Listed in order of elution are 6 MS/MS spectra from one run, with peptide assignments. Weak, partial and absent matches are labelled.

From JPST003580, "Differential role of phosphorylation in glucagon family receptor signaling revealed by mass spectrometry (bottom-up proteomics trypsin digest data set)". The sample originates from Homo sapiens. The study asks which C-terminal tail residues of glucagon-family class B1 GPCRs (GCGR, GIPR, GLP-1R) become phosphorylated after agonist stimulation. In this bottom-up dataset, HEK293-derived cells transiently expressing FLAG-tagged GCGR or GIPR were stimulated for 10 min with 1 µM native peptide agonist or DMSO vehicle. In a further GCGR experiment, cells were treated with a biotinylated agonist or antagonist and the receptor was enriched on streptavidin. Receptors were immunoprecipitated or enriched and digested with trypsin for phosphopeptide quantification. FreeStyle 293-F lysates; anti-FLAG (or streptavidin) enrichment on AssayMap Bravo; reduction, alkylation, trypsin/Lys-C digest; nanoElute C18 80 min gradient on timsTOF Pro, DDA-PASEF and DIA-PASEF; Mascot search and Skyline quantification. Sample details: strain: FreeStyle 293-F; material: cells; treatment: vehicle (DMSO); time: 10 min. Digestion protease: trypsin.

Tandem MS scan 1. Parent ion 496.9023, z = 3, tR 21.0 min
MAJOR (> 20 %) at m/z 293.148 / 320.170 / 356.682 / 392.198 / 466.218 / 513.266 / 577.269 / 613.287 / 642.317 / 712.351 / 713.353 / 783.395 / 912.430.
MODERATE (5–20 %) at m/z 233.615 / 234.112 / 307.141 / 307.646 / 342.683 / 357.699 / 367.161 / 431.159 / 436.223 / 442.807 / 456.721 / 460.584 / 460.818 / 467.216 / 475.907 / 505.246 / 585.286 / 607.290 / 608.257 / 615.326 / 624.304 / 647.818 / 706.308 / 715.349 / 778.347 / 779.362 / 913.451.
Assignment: none found

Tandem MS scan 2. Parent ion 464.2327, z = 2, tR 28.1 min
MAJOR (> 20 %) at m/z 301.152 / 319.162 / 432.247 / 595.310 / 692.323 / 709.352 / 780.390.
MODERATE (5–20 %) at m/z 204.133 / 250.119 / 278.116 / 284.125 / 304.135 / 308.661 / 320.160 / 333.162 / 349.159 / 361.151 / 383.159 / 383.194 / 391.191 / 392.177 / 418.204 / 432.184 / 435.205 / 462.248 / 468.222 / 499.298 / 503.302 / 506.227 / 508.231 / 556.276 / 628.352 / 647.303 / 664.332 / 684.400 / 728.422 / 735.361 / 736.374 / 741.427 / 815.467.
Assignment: FANYID[+57.0215]K
Posterior probability: 65%
Competing matches: FANYIDK[+57.0215] 10%
Assigned peaks for the first candidate:
- y5, 709.352
- y3, 432.247
- y2, 319.162
- y6, 780.390
- y4, 595.310
- y5-NH3, 692.323
- y2-H2O, 301.152
- internal-NY-CO, 250.119
- internal-NY, 278.116

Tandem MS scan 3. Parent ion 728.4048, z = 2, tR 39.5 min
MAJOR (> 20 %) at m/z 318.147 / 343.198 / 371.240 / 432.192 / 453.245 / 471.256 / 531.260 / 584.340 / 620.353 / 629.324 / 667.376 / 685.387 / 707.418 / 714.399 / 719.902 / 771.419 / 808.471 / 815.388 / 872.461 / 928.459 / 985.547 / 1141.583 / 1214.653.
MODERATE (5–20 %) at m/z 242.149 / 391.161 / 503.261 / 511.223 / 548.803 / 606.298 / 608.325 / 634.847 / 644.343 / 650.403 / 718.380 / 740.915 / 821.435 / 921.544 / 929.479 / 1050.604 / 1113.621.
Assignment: [+57.0215]-LATQLTGPVM[+15.9949]PVR
Posterior probability: 75%
Assigned peaks:
- y7, 771.419
- y8, 872.461
- b5, 584.340
- y11, 1214.653
- b4, 471.256
- b4-H2O, 453.245
- y9, 985.547
- b3, 343.198
- y6, 714.399
- y8-CH4SO, 808.471
- b6-H2O, 667.376
- y3, 371.240
- y7-CH4SO, 707.418
- b6, 685.387
- y6-CH4SO, 650.403
- y10, 1113.621
- b2, 242.149

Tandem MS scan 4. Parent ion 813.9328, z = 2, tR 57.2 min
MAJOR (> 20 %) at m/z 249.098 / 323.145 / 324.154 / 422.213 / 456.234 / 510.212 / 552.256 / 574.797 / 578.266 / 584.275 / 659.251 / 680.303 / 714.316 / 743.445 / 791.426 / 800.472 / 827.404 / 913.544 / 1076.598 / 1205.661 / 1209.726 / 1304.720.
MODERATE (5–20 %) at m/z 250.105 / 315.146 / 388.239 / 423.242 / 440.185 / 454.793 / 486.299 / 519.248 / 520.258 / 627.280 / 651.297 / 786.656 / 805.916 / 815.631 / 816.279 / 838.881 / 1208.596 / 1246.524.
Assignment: [+57.0215]-HQVEYLGLLENVR
Posterior probability: 50%
Competing matches: H[+57.0215]QVEYLGLLENVR 25%
Assigned peaks for the first candidate:
- y11, 1304.720
- b2, 323.145
- y7, 800.472
- b5, 714.316
- y8, 913.544
- b3, 422.213
- y10, 1205.661
- y9, 1076.598
- b6, 827.404
- y6, 743.445

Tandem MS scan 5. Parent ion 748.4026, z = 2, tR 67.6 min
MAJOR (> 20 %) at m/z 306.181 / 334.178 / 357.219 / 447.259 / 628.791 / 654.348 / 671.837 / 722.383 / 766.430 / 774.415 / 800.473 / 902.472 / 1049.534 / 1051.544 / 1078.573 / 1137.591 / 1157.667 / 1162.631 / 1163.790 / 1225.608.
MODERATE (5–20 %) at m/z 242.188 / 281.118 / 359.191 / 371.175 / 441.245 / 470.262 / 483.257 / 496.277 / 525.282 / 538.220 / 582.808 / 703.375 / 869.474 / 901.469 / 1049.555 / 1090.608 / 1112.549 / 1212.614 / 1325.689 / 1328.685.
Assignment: [+57.0215]-LYLFQAQEWLK
Posterior probability: 85%
Formula: C73H106N16O18 | Taxon: Homo sapiens | Order not shown by the fragments: Q7-K11
Assigned peaks:
- y9, 1162.631
- a2, 306.181
- b2, 334.178
- y6, 774.415
- y7, 902.472
- y10-H2O²⁺, 654.348
- b3, 447.259
- b5, 722.383
- y8, 1049.534
- y8²⁺, 525.282
- y10, 1325.689
- y5, 703.375
- y2-H2O, 242.188

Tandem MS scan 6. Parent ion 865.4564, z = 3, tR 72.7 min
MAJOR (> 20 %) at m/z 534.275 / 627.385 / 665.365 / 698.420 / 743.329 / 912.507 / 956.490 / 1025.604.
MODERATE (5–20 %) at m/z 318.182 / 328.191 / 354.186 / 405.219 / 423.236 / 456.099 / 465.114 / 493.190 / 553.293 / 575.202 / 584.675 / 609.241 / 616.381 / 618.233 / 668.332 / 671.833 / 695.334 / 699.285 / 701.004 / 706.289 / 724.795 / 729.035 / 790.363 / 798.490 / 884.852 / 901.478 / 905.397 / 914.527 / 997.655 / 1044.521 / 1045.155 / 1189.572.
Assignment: [+57.0215]-LFSFLYQSSPDQVIDVAPELLR
Posterior probability: 40%
Assigned peaks:
- y5, 627.385
- b5, 665.365
- y9, 1025.604
- y6, 698.420
- b4-H2O, 534.275
- y8, 912.507
- b7, 956.490
- b2, 318.182
- b3, 405.219